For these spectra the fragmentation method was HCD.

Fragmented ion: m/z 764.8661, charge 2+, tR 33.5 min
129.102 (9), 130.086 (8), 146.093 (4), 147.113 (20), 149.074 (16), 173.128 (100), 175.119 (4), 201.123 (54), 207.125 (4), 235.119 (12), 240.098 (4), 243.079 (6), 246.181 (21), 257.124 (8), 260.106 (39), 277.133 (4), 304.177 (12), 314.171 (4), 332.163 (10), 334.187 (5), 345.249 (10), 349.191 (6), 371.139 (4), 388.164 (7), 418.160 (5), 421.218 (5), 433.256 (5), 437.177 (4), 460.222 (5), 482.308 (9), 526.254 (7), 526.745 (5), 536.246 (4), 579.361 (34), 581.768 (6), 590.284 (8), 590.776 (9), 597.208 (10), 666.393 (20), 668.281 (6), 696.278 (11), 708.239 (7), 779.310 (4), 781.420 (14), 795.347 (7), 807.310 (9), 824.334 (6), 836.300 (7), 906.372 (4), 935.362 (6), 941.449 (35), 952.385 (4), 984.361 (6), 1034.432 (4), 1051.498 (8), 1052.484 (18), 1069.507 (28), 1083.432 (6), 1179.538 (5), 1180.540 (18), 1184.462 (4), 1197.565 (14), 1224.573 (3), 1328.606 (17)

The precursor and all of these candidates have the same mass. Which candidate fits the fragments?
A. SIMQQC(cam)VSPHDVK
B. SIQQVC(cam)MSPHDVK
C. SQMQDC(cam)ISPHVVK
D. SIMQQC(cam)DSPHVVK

D. How many b and y ions does each candidate match? 10 for A, 4 for B, 7 for C and 14 for D.

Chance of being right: 99%
Ion assignments: 129.102 y1-H2O; 130.086 y1-NH3; 147.113 y1; 173.128 a2; 201.123 b2; 207.125 int PH-CO; 235.119 int PH; 246.181 y2; 257.124 int QQ; 260.106 int MQ; 332.163 b3; 334.187 int PHV; 345.249 y3; 388.164 int MQQ; 421.218 int SPHV; 433.256 int PHVV; 437.177 int DSPH; 460.222 b4; 482.308 y4; 526.254 y9-H2O++; 526.745 y9-NH3++; 579.361 y5; 590.284 y10-H2O++; 590.776 y10-NH3++; 666.393 y6; 781.420 y7; 941.449 y8; 1051.498 y9-H2O; 1052.484 y9-NH3; 1069.507 y9; 1180.540 y10-NH3; 1197.565 y10; 1328.606 y11